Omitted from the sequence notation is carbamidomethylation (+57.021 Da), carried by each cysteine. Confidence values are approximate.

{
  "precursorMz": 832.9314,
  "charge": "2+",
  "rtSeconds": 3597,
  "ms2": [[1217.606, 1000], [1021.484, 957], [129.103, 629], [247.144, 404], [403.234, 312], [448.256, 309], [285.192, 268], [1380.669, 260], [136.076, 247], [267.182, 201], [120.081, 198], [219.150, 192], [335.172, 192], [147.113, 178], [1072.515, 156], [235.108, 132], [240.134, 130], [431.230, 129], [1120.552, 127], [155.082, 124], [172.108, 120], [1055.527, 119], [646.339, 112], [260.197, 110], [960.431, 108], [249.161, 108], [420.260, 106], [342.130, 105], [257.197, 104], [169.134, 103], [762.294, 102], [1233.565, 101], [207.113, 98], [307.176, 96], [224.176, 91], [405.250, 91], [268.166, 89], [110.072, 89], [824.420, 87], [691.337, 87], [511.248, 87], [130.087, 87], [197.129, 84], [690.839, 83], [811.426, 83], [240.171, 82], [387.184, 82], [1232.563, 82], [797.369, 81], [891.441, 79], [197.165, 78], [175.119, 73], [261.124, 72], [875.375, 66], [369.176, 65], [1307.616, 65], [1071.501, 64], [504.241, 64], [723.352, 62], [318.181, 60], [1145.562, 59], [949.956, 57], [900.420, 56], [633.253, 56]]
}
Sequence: (carb)-KIYPVPYDQEELK
Posterior probability: 0.99
Competing matches: -
Modifications: carbamylation on the N-terminus | Elemental formula: C77H117N17O24 | Share of listed intensity explained: 59% | Backbone bonds with an ion: 8 of 12 | Neutral mass: 1663.848 Da | Order not shown by the fragments: P6-D8, Q9-E11
Marked peaks: 129.103 y1-H2O | 130.087 y1-NH3 | 136.076 immonium Y | 147.113 y1 | 169.134 internal-PV-CO | 172.108 b1 | 197.129 internal-PV | 257.197 a2 | 260.197 y2 | 261.124 internal-YP | 267.182 b2-H2O | 268.166 b2-NH3 | 285.192 b2 | 420.260 a3 | 431.230 b3-NH3 | 448.256 b3 | 511.248 y8 2+ | 633.253 internal-PYDQE | 646.339 y5 | 690.839 y11 2+ | 691.337 y11 2+ iso1 | 762.294 internal-PYDQEE | 824.420 precursor-NH3 2+ | 1021.484 y8 | 1120.552 y9 | 1217.606 y10 | 1380.669 y11

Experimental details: The sample originates from Homo sapiens. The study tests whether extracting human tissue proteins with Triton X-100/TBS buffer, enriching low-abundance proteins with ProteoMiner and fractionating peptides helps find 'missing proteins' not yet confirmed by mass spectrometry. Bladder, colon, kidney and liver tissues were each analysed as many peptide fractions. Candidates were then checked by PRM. Proteins were digested with trypsin. Precursor fragmentation: HCD.